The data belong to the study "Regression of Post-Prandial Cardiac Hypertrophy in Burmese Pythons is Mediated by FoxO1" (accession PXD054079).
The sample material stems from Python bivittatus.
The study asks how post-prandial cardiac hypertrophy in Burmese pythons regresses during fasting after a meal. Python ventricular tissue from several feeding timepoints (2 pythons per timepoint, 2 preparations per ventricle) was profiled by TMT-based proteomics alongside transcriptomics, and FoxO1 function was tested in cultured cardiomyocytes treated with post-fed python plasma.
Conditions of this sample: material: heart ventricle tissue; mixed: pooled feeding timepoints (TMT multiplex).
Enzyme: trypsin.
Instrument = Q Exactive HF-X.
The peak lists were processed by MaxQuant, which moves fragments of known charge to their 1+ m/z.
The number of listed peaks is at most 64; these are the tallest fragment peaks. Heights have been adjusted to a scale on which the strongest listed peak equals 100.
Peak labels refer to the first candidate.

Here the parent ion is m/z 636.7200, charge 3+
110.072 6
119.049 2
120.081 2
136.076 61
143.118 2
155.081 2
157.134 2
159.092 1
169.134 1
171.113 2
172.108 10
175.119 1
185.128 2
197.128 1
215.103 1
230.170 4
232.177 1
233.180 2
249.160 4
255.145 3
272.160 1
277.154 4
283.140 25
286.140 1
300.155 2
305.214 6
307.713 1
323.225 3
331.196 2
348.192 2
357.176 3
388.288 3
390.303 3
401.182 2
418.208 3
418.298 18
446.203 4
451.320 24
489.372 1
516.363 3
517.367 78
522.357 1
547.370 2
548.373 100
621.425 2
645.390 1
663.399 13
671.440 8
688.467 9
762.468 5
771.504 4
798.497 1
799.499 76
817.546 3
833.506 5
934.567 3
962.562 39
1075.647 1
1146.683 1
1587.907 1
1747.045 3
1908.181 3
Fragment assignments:
451.32,y1 +K(+304.21)
548.37,y2 +P
663.40,y3 +D
762.47,y4 +V
833.51,y5 +A
418.30,b1 +(+304.21)-I
517.37,b2 +V
671.44,b4 +PG
799.50,b5 +Q
962.56,b6 +Y
1075.65,b7 +L
1146.68,b8 +A
645.39,y3-H2O
390.30,a1
489.37,a2
771.50,a5
934.57,a6
143.12,int AV-CO
155.08,int PG
157.13,int LA-CO
169.13,int VP-CO
171.11,int AV
185.13,int LA
197.13,int VP
215.10,int VD
249.16,int YL-CO
277.15,int YL
283.14,int PGQ
286.14,int AVD
348.19,int YLA
446.20,int PGQY
136.08,imm Y
305.21,whole tag
Call: (+304.21)-IVPGQYLAVDPK(+304.21) - very strong
Modified residues: a TMTpro tag on the N-terminus and a TMTpro tag on K12 | Molecular formula: C77[13C]14H148N16[15N]4O23 | Theoretical neutral mass: 1907.1377 Da | Precursor mass error: +0.2 ppm | Cleavages seen: 10 of 11 | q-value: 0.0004 | Protein: Splicing factor 3B subunit 3 (SF3B3, A0A9F2WHY8) | Residues: 115-126 | Protein's organism: Python bivittatus | Neutral mass: 1907.138 Da